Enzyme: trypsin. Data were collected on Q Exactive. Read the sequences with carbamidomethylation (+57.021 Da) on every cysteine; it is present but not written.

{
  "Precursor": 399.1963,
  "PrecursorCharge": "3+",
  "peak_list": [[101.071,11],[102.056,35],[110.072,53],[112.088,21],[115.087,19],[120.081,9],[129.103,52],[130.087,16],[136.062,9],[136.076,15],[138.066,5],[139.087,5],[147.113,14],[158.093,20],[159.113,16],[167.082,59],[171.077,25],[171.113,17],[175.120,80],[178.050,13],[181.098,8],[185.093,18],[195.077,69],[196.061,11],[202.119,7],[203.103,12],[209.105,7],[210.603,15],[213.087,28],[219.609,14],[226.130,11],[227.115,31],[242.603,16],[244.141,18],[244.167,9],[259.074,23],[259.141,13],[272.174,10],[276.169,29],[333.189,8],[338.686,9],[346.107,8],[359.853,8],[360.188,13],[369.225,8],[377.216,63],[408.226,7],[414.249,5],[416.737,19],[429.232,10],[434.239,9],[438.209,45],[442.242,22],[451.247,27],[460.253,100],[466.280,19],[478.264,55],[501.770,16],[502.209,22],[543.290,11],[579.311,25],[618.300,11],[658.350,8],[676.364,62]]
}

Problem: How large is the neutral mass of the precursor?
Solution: 1194.567 Da, where the mass equals 3 times (m/z − 1.00728).

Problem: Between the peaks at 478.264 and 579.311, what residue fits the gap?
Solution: The spacing comes out at 101.047. That corresponds to threonine (T), residue mass 101.048.

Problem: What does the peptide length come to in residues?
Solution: Its length is 10 residues.

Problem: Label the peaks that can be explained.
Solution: y1 +R = 175.120 | y2 +T = 276.169 | y3 +T = 377.216 | y4 +T = 478.264 | y5 +T = 579.311 | y6 +P = 676.364 | y6++ = 338.686 | y7++ +R = 416.737 | y8++ +S = 460.253 | y1-NH3 = 158.093 | y2-NH3 = 259.141 | y3-NH3 = 360.188 | y6-H2O = 658.350 | y7-NH3++ = 408.226 | y8-H2O++ = 451.247 | b2-CH4SO = 213.087 | b2-H2O = 259.074 | b3-H2O = 346.107 | b4-H2O = 502.209 | a1 = 102.056 | int(TT-H2O) = 185.093 | int(TT) = 203.103 | int(SR-H2O) = 226.130 | int(SR) = 244.141 | int(SRPT) = 442.242 | Imm-R-NH3 = 112.088

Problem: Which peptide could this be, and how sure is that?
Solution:
- EM[Oxidation]SRPTTTTR, 99%

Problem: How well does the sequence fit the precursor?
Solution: The m/z calculates to 399.1960, so the error is +0.7 ppm.

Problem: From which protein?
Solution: Fatty acid synthase subunit alpha (cel-1, V5IMT9), residues 1333 to 1342.